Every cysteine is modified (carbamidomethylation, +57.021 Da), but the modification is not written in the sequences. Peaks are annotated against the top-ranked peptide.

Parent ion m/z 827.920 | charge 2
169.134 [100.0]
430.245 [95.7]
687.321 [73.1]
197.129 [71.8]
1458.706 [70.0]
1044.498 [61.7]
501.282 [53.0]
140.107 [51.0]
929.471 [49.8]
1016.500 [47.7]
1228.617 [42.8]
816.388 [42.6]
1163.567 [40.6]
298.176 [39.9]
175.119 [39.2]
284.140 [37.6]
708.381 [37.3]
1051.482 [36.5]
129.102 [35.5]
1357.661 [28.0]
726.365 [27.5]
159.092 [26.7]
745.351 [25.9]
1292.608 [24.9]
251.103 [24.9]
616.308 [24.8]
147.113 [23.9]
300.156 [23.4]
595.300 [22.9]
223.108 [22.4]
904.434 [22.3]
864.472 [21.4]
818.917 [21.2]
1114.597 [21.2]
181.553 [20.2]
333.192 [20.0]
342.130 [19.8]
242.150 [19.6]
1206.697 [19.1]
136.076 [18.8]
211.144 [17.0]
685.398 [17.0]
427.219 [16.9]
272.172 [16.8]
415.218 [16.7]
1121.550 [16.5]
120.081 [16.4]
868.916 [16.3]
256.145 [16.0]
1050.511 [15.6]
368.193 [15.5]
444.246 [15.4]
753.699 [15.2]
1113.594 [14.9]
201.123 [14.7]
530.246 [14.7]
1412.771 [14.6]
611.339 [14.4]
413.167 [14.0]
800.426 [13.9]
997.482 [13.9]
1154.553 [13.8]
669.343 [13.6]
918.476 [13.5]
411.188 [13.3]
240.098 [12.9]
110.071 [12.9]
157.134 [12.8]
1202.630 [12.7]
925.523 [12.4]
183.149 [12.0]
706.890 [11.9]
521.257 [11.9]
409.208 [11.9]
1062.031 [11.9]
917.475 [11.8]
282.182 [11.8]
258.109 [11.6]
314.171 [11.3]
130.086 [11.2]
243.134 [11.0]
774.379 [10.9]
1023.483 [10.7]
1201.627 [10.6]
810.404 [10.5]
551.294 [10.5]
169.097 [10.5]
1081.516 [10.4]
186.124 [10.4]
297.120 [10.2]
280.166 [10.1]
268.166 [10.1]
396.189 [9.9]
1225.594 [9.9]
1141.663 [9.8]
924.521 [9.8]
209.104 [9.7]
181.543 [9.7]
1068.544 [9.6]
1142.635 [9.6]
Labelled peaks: 147.11 y1, 333.19 y2, 430.25 y3, 501.28 y4, 616.31 y5, 745.35 y6, 816.39 y7, 929.47 y8, 1044.50 y9, 1228.62 y10, 1357.66 y11, 1458.71 y12, 197.13 b2, 298.18 b3, 427.22 b4, 611.34 b5, 726.37 b6, 1154.55 b10, 1225.59 b11, 129.10 y1-H2O, 130.09 y1-NH3, 280.17 b3-H2O, 409.21 b4-H2O, 169.13 a2, 818.92 parent-H2O++, 169.10 internal AP, 201.12 internal VT, 256.15 internal PW-CO, 284.14 internal PW, 300.16 internal K[Propionyl]D, 314.17 internal EK[Propionyl], 413.17 internal EDAP, 415.22 internal TEK[Propionyl], 530.25 internal TEK[Propionyl]D, 159.09 immonium W
Sequence: PVTEK[Propionyl]DLAEDAPWK (0.90)
PTMs: propionylation on K5; Molecular formula: C75H115N17O25; Calculated monoisotopic mass: 1653.8250 Da; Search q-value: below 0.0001; Protein: Filamin-B (FLNB, O75369); Order not fixed by the main ion series: P1-V2

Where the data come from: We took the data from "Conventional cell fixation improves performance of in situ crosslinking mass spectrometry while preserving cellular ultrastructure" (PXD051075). The study covers Escherichia coli and Homo sapiens. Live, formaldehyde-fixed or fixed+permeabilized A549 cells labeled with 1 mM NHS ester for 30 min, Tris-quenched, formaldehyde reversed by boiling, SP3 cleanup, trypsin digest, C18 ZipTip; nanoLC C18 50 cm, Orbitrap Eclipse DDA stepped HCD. Conditions of this sample: strain: A549; material: cells; treatment: no fixation; dose: 1 mM labeling reagent; time: 30 min labeling; medium: Ham's F-12K with 10% FBS. Proteins were proteolysed with trypsin. Spectra were recorded on Orbitrap Eclipse using HCD fragmentation.